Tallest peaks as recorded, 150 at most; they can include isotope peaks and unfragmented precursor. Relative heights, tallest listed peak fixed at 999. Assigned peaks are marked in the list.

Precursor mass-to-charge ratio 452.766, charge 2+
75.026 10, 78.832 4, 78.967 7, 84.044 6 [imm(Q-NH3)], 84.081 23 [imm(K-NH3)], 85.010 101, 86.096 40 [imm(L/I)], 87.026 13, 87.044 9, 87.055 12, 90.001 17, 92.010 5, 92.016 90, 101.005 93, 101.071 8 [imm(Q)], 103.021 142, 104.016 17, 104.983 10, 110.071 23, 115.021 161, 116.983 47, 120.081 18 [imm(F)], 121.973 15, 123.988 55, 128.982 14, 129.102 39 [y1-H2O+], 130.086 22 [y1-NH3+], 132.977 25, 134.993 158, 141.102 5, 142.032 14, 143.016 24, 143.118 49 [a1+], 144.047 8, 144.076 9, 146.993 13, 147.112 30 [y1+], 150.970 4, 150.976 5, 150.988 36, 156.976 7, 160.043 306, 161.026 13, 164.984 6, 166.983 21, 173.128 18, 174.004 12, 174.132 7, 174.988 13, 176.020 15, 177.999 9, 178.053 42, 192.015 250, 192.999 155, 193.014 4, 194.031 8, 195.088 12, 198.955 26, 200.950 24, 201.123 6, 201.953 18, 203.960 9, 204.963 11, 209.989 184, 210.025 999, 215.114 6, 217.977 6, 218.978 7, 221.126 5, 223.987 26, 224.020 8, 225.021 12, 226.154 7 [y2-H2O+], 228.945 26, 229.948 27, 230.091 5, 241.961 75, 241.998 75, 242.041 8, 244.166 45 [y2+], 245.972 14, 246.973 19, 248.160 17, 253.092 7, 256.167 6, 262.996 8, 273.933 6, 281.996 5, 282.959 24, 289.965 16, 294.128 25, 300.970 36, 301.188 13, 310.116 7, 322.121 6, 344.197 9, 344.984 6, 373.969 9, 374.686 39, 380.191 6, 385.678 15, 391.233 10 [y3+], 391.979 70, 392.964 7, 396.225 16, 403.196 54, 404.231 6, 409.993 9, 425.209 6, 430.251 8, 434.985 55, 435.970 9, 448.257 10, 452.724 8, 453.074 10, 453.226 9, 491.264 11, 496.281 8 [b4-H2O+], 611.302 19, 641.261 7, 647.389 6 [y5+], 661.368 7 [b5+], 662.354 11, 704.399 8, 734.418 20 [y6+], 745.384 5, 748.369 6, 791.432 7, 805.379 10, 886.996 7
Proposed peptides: {"[Carbamidomethyl]-LSQKFPK": "very low"}

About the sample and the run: Organism: Mus musculus. The sample: material: keratinocytes; genotype: Cre-inducible TurboID-MAP3K1 transgenic. Protein digestion was performed with trypsin. Note that the data were acquired on Orbitrap Eclipse with HCD fragmentation.